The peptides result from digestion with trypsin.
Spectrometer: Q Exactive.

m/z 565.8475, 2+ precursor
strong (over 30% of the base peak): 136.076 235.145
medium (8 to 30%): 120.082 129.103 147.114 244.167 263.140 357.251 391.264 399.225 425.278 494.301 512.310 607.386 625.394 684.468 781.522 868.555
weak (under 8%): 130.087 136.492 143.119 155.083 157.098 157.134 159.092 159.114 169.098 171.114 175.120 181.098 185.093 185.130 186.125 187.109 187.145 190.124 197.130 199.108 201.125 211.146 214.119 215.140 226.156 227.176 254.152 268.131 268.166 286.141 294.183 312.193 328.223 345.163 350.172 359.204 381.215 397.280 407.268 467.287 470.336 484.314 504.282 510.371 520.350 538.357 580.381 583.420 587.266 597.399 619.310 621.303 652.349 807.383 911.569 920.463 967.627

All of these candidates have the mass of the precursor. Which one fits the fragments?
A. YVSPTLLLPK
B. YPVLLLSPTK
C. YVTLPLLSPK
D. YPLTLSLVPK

Best fit: A
Matched b and y ions stand at 13 for A, 3 for B, 6 for C and 4 for D.

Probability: 0.99
Annotated peaks: a2 235.145, Y immonium 136.076, y2 244.167, y8 868.555, b2 263.140, int(PTLL) 425.278, y7 781.522, y1-H2O 129.103, int(SPTL) 399.225, y3 357.251, y1 147.114, y7^2 391.264, y6 684.468, y2-H2O 226.156, y9^2 484.314, y5 583.420, int(PTL) 312.193, int(SP-CO) 157.098, b3 350.172, int(PTL-H2O) 294.183, y4 470.336, y1-NH3 130.087, int(VS) 187.109, int(SP) 185.093, int(SPT) 286.141, y9 967.627, int(PT) 199.108, int(LP) 211.146, int(LL) 227.176, int(PT-CO) 171.114, int(TL-CO) 187.145, int(TL-H2O) 197.130, int(VS-H2O) 169.098, int(VS-CO) 159.114, int(TL) 215.140, int(SPT-H2O) 268.131, int(PT-H2O) 181.098, int(TLL) 328.223